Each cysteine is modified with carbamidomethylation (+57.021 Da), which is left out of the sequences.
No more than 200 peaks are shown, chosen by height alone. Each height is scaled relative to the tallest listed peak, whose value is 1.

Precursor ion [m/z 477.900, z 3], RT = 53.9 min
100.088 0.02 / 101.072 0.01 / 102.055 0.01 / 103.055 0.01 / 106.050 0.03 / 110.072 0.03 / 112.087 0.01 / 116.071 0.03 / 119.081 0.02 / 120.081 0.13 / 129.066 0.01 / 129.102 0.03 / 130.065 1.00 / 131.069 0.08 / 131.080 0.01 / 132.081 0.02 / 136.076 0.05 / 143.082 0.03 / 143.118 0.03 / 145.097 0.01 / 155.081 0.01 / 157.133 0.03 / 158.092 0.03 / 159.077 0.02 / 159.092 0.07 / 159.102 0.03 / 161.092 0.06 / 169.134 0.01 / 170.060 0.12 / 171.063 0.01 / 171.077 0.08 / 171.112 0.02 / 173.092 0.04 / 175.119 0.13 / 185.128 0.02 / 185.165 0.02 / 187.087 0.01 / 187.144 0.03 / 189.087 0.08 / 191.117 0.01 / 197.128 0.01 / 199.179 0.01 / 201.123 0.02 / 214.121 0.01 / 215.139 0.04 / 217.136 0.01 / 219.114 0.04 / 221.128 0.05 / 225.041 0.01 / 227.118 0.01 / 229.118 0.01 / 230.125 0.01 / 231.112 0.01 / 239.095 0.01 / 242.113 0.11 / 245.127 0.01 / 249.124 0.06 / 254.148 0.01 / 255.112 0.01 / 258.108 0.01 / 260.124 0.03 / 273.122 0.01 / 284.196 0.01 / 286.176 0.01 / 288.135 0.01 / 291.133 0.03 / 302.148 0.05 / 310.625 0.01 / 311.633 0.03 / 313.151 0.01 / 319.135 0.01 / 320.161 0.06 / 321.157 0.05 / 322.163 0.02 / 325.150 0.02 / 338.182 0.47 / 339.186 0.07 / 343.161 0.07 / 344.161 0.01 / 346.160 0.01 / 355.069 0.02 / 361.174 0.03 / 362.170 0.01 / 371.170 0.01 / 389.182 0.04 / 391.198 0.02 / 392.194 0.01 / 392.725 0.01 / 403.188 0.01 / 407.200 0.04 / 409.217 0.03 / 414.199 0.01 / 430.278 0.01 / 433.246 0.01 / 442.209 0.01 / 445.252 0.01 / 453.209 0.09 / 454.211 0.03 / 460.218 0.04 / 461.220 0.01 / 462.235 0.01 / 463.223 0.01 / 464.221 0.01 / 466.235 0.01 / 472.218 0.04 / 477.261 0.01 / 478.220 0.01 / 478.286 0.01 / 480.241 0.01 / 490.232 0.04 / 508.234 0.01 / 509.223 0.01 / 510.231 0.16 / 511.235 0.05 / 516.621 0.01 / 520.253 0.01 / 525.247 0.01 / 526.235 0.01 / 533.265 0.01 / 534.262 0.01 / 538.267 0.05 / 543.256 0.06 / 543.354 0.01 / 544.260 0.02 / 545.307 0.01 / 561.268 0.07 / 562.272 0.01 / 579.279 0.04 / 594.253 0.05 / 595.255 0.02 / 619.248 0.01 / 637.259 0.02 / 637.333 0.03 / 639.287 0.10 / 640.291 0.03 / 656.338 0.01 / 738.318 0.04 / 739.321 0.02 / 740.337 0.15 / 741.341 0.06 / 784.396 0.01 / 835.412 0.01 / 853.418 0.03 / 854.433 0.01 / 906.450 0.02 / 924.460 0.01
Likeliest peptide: TSATFAITWDYR, 0.99
Mods: none | Molecular formula: C66H94N16O20 | Calculated monoisotopic mass: 1430.6830 Da | Intensity explained: 49% | Protein match: DSBA-like thioredoxin domain-containing protein (FRAAL2315, Q0RNC5) | Measured neutral mass: 1430.678 Da | Specificity: one end was not made by the enzyme | Stretches of unproven order: T1-S2
What each peak is:
338.182 y2
740.337 y5
120.081 imm(F)
175.119 y1
242.113 b3-H2O
639.287 y4
453.209 y3
171.077 b2-H2O
189.087 b2
159.092 imm(W)
561.268 b6-H2O
339.186 y2 13C
343.161 b4-H2O
161.092 a2
741.341 y5 13C
320.161 ATF internal
249.124 TF internal
302.148 ATF-H2O internal
321.157 y2-NH3
136.076 imm(Y)
221.128 TF-CO internal
173.092 AT internal
490.232 b5-H2O
215.139 IT internal
219.114 FA internal
579.279 b6
187.144 IT-CO internal
454.211 y3 13C
311.633 y4-NH3^2
361.174 b4
640.291 y4 13C
260.124 b3
158.092 y1-NH3
157.133 AI-CO internal
853.418 y6
391.198 ATFA internal
322.163 y2-NH3 13C
185.128 AI internal
906.450 y7-H2O
159.077 SA internal
191.117 FA-CO internal
344.161 b4-H2O 13C
112.087 imm(R-NH3)
145.097 AT-CO internal
197.128 IT-H2O internal
155.081 AT-H2O internal
288.135 TW internal
562.272 b6-H2O 13C
231.112 TF-H2O internal
131.080 SA-CO internal
924.460 y7
433.246 TFAI internal
286.176 AIT internal
835.412 y6-H2O

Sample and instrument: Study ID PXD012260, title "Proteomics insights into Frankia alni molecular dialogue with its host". The biological material was derived from Frankia alni ACN14a. Recorded for this sample: strain: ACN14a. The peptides result from digestion with trypsin. The mass spectrometer used for acquisition was Q Exactive.